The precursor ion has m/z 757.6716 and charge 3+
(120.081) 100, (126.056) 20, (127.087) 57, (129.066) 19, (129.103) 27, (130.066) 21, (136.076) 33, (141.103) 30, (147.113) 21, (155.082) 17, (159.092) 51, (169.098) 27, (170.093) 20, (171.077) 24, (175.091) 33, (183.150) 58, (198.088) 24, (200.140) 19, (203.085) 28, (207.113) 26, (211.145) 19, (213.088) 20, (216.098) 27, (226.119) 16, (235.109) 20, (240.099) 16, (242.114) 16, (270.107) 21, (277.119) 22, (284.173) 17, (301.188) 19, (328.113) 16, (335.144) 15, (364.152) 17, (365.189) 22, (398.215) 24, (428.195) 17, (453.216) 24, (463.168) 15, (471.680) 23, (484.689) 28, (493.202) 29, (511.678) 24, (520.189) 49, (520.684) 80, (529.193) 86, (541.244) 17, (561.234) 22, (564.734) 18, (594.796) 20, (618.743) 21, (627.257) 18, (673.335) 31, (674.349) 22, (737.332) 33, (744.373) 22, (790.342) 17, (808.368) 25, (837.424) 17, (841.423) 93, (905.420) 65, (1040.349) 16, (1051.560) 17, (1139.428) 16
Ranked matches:
* QSSFEIPDDVPLPAGWEM[Oxidation]AK + a calcium ion in place of two protons (+37.947 Da) (site open) [0.40]
Precursor neutral mass: 2269.993 Da
Explained peaks: 120.081 (imm(F)), 129.103 (y1-H2O), 147.113 (y1), 159.092 (imm(W)), 198.088 (b2-H2O), 200.140 (y2-H2O), 216.098 (b2), 226.119 (internal PAG), 301.188 (y3-CH4SO), 364.152 (internal SFE), 365.189 (y3), 453.216 (y8++), 463.168 (internal WEM[Oxidation]), 520.189 (internal GWEM[Oxidation]), 541.244 (internal PAGWE), 561.234 (b5-H2O), 673.335 (y6-CH4SO), 737.332 (y6), 744.373 (y7-CH4SO), 790.342 (y14++), 808.368 (y7), 841.423 (y8-CH4SO), 905.420 (y8), 1040.349 (b9-NH3), 1051.560 (y10-CH4SO), 1139.428 (b10-NH3)

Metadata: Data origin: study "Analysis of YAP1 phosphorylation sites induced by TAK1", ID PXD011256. The specimen is from Homo sapiens. Experimental condition: strain: HEK293T; material: cells; genotype: Flag-YAP with HA-TAK1 overexpression; extract: anti-Flag immunoprecipitate (YAP). Digestion was done with trypsin. The peptide ions were fragmented by HCD; the mass spectrometer was LTQ Orbitrap Elite.